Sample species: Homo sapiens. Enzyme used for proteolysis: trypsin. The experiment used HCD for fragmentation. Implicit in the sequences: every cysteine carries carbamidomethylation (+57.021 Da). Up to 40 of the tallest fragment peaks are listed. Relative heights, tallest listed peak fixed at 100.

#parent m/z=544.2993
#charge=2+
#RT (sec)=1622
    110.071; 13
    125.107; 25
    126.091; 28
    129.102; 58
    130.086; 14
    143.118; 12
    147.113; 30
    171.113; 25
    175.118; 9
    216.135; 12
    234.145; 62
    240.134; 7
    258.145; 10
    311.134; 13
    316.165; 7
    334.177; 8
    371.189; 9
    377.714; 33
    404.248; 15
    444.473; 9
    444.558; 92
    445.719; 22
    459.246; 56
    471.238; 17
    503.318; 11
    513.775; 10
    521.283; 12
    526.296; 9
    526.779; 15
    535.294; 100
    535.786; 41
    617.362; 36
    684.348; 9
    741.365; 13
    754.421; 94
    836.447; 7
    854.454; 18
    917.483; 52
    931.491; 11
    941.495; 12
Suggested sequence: [Acetyl]-KYHNVGLSK
Confidence: 0.99
PTMs: acetylation on the N-terminus; Calculated monoisotopic mass: 1086.5822 Da; Mass error: +1.7 ppm; Share of listed intensity explained: 74%; Cleavages seen: 8 of 8; Protein: Heterogeneous nuclear ribonucleoprotein D0 (HNRNPD, Q14103); Protein's organism: Homo sapiens; Measured neutral mass: 1086.584 Da; Residues the ladder does not order: none
Annotation: imm H = 110.071; y1-H2O = 129.102; y1-NH3 = 130.086; a1 = 143.118; y1 = 147.113; b1 = 171.113; y2-H2O = 216.135; y2 = 234.145; GLS-H2O internal = 240.134; GLS internal = 258.145; b2-H2O = 316.165; b2 = 334.177; b6^2 = 371.189; y7^2 = 377.714; y4 = 404.248; y8^2 = 459.246; b3 = 471.238; y5 = 503.318; p-H2O^2 = 535.294; p-NH3^2 = 535.786; y6 = 617.362; b5 = 684.348; b6 = 741.365; y7 = 754.421; b7-H2O = 836.447; b7 = 854.454; y8 = 917.483